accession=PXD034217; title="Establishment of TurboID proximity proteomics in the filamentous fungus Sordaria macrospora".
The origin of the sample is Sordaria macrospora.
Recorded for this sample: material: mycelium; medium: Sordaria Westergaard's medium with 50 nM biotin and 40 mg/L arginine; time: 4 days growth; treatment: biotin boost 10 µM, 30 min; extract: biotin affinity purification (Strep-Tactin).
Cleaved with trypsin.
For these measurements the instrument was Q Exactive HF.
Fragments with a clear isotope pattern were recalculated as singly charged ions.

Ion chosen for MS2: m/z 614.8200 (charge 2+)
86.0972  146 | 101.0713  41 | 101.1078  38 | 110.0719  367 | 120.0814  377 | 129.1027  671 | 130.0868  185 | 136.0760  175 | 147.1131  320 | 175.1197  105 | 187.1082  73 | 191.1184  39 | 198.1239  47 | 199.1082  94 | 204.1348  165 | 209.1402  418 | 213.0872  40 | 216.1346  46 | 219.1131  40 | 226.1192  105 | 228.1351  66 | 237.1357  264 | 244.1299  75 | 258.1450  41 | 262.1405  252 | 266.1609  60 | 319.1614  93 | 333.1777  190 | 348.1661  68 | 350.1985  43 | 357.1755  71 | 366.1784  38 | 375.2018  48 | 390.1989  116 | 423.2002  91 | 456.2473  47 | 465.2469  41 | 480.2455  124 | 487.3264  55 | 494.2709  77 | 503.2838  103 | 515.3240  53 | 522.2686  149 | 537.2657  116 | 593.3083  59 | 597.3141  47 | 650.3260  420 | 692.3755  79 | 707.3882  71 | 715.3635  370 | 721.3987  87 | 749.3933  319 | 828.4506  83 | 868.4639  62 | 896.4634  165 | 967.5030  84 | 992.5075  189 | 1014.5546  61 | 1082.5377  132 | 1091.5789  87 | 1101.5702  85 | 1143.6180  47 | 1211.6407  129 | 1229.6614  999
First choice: none found